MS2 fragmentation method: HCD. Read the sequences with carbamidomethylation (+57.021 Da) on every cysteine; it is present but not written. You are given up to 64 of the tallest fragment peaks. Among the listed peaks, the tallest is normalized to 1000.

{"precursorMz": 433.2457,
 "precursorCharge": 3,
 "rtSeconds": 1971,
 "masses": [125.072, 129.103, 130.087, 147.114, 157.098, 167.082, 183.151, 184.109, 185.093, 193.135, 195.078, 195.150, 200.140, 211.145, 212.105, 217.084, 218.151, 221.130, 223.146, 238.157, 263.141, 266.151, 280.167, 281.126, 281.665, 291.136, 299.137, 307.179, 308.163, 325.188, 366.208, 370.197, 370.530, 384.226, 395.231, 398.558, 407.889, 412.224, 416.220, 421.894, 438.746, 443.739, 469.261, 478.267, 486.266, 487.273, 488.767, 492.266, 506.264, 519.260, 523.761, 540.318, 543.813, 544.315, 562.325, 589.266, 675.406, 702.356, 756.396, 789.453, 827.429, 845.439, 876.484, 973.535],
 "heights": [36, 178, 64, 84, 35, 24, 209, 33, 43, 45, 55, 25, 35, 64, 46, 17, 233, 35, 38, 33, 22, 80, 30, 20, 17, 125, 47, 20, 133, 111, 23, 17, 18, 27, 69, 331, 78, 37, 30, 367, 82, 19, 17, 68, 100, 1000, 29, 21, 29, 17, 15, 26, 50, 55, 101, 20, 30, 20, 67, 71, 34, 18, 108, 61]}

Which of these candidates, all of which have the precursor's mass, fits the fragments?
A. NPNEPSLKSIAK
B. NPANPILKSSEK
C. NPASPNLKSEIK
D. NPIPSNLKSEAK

Choice D, NPIPSNLKSEAK. Matched b and y fragment ions: 4 for A, 3 for B, 3 for C and 14 for D.

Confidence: confident, 99%
Fragment matches:
mz,ion
147.114,y1
218.151,y2
562.325,y5
281.665,y5^2
675.406,y6
789.453,y7
395.231,y7^2
876.484,y8
438.746,y8^2
973.535,y9
487.273,y9^2
543.813,y10^2
212.105,b2
325.188,b3
129.103,y1-18
130.087,y1-17
200.140,y2-18
416.220,y4-18
544.315,y5-18
478.267,y9-18^2
195.078,b2-17
307.179,b3-18
308.163,b3-17
184.109,a2
157.098,int PS-28
167.082,int PS-18
183.151,int PI-28
185.093,int PS
211.145,int PI
217.084,int SE
281.126,int PSN-18
299.137,int PSN
412.224,int IPSN
540.318,int PSNLK